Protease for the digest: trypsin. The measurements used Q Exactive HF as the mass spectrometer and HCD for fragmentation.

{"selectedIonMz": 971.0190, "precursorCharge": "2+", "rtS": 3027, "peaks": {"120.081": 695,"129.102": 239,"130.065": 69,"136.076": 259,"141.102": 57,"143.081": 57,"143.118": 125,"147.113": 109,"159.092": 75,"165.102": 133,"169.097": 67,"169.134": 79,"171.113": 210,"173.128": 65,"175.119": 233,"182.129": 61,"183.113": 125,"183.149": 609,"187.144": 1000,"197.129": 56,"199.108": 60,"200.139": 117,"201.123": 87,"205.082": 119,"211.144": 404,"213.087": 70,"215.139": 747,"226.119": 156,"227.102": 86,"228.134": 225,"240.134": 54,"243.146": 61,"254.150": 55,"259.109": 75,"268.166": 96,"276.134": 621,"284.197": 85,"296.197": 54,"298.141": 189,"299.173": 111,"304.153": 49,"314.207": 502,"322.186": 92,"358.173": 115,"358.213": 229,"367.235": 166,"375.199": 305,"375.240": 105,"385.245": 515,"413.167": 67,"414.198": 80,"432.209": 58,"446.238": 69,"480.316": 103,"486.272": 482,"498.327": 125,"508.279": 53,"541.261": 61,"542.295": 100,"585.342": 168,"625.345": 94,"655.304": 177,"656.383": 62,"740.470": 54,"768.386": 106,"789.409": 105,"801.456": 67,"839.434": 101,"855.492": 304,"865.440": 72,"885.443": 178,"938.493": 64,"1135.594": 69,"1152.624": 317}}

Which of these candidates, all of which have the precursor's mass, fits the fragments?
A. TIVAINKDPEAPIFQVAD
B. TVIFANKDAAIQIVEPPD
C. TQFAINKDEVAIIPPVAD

Choice A, TIVAINKDPEAPIFQVAD.

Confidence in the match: almost certain, 99%
Fragment annotation:
120.08,Imm-F
141.10,int(AP-CO)
143.12,int(VA-CO)
169.10,int(AP)
171.11,int(VA)
183.15,int(PI-CO)
187.14,a2
197.13,b2-H2O
199.11,int(PE-CO)
200.14,int(IN-CO)
205.08,y2
211.14,int(PI)
213.09,int(DP)
215.14,b2
227.10,int(PE)
228.13,int(IN)
243.15,int(NK)
276.13,int(FQ)
284.20,int(IVA)
296.20,b3-H2O
298.14,int(PEA)
299.17,int(AIN)
304.15,y3
314.21,b3
358.17,int(NKD)
358.21,int(PIF)
367.24,b4-H2O
385.25,b4
413.17,int(DPEA)
414.20,y4-H2O
432.21,y4
446.24,int(FQVA)
480.32,b5-H2O
486.27,int(PIFQ)
498.33,b5
508.28,int(PEAPI)
585.34,int(PIFQV)
625.35,b12++
740.47,b7
789.41,y7
855.49,b8
1135.59,b11-NH3
1152.62,b11